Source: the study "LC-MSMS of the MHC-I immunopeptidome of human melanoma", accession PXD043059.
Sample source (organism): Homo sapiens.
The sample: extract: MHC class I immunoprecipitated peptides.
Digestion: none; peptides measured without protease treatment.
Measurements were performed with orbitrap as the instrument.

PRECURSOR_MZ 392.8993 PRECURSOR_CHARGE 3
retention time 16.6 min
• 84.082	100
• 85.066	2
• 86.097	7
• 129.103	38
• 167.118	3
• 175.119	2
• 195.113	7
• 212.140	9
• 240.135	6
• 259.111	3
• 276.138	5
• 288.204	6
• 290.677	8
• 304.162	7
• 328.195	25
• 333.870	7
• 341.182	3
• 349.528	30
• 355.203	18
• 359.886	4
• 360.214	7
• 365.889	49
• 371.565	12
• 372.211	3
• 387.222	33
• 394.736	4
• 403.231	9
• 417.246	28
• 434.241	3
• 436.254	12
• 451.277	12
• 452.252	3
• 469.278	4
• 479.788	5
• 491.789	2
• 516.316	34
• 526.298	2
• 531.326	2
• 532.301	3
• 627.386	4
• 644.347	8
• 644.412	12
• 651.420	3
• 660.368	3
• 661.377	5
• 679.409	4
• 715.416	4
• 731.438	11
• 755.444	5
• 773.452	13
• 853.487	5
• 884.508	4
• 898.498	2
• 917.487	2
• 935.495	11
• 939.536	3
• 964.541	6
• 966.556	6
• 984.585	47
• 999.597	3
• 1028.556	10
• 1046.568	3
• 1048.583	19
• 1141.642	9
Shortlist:
  KM[Oxidation]KEKVERI: confident
Modifications: oxidation on M2
Formula: C50H93N15O15S
Theoretical neutral mass: 1175.6696 Da
Precursor error: +5.5 ppm
Intensity explained: 48%
Bonds covered: 7 of 8
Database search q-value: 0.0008
Precursor neutral mass: 1175.676 Da
Order not fixed by the main ion series: R8-I9
Fragment assignments:
ion	m/z
imm K-NH3	84.082
y(8)-CH4SO	984.585
y(4)	516.316
y(3)	417.246
y(8)	1048.583
y(6)	773.452
y(7)(2+)	451.277
parent-CH4SO(3+)	371.565
y(5)	644.412
b(8)-NH3	1028.556
b(2)-CH4SO	212.140
b(5)-NH3	644.347
imm L/I	86.097
y(2)	288.204
y(6)-H2O	755.444
b(5)	661.377
b(2)	276.138
b(4)-CH4SO	469.278
y(5)-NH3	627.386
b(6)-NH3(2+)	372.211
b(2)-NH3	259.111